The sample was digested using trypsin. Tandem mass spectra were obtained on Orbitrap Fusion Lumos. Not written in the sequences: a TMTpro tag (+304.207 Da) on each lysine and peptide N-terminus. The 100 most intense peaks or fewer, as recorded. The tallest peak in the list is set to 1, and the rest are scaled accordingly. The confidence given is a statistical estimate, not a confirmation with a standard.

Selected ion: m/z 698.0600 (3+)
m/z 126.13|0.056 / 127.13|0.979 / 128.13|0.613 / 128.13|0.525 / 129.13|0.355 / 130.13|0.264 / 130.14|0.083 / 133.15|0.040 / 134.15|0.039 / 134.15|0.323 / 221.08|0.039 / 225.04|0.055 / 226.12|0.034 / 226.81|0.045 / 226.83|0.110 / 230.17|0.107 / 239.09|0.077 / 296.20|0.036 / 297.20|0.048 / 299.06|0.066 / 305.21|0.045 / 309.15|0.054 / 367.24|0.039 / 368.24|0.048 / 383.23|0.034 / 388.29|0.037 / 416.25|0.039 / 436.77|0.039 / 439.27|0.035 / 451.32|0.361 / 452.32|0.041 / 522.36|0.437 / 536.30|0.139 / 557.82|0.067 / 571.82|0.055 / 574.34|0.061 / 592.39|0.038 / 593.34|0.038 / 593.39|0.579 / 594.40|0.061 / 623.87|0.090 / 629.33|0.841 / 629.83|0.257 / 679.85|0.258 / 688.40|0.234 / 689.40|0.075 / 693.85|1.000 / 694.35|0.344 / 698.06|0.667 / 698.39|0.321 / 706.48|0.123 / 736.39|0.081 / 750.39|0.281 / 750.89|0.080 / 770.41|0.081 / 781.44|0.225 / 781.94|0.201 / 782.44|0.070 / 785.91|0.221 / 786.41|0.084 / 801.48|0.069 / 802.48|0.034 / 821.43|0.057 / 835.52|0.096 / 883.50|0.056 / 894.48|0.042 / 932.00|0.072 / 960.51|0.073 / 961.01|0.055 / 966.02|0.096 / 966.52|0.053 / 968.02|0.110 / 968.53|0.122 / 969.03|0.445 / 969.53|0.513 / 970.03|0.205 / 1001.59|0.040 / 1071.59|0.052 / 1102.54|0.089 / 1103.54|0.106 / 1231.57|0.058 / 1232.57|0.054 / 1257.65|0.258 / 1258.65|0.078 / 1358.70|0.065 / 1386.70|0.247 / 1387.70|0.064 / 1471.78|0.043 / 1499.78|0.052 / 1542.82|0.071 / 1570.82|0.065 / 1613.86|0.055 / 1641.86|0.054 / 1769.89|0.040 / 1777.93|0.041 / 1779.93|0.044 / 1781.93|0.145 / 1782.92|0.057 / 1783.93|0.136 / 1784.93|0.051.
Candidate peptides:
* RYYLGNADEIAAK 99%
Molecular formula: C82[13C]14H152N20[15N]4O27; Calculated monoisotopic mass: 2091.1610 Da; Precursor mass error: -1.3 ppm; Matched intensity: 68%; Bonds covered: 7 of 12; Observed mass: 2091.158 Da
Labelled peaks:
tag reporter	126.13
tag reporter	127.13
tag reporter	128.13
tag reporter	128.13
tag reporter	129.13
tag reporter	130.13
tag reporter	130.14
tag reporter	133.15
tag reporter	134.15
tag reporter	134.15
y(3) 2+	297.20
whole tag	305.21
y(1)	451.32
y(1) M+1	452.32
y(2)	522.36
b(6) 2+	536.30
b(7) 2+	571.82
y(3)	593.39
y(3) M+1	594.40
b(8) 2+	629.33
b(8) 2+ M+1	629.83
b(9) 2+	693.85
b(9) 2+ M+1	694.35
p 3+	698.06
p 3+ M+1	698.39
y(4)	706.48
b(10) 2+	750.39
b(10) 2+ M+1	750.89
b(3)-NH3	770.41
b(11) 2+	785.91
b(11) 2+ M+1	786.41
b(12) 2+	821.43
y(5)	835.52
b(4)-NH3	883.50
b(6)	1071.59
b(8)	1257.65
b(8) M+1	1258.65
a(9)	1358.70
b(9)	1386.70
b(9) M+1	1387.70
a(10)	1471.78
b(10)	1499.78
a(11)	1542.82
b(11)	1570.82
y(12)-H2O	1613.86
b(12)	1641.86